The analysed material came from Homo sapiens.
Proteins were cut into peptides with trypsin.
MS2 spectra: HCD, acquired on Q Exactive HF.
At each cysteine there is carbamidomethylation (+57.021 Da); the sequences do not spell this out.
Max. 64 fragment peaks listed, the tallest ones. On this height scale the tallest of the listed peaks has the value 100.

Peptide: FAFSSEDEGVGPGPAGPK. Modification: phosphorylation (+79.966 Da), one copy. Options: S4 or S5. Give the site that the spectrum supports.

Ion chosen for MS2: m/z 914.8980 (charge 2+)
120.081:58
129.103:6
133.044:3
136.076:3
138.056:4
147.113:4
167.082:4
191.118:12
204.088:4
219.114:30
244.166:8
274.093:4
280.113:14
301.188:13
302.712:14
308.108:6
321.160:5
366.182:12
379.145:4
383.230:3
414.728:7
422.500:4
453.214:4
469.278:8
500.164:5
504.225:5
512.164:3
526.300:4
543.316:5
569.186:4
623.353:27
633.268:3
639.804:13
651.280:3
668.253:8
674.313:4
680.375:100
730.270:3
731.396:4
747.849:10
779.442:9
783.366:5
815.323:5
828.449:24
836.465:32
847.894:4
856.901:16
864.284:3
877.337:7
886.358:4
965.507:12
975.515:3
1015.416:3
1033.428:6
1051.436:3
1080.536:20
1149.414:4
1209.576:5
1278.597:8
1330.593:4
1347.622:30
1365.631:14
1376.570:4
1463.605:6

Evidence: b4 at 453.214 and y14 at 1376.570. Fits S5. Does not fit S4. With the modification at S5, the peptide reads FAFSS(ph)EDEGVGPGPAGPK.

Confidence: 99%
Ion assignments: 147.113 [y1 +K] | 244.166 [y2 +P] | 301.188 [y3 +G] | 469.278 [y5 +PA] | 526.300 [y6 +G] | 623.353 [y7 +P] | 680.375 [y8 +G] | 779.442 [y9 +V] | 836.465 [y10 +G] | 965.507 [y11 +E] | 1080.536 [y12 +D] | 1209.576 [y13 +E] | 1376.570 [y14 +S(ph)] | 1463.605 [y15 +S] | 219.114 [b2 +FA] | 366.182 [b3 +F] | 453.214 [b4 +S] | 864.284 [b7 +S(ph)ED] | 1149.414 [b10 +EGV] | 129.103 [y1-H2O] | 1278.597 [y14-H3PO4] | 639.804 [y14-H3PO4++] | 1365.631 [y15-H3PO4] | 651.280 [b6-H3PO4] | 1051.436 [b10-H3PO4] | 191.118 [a2] | 120.081 [imm. F]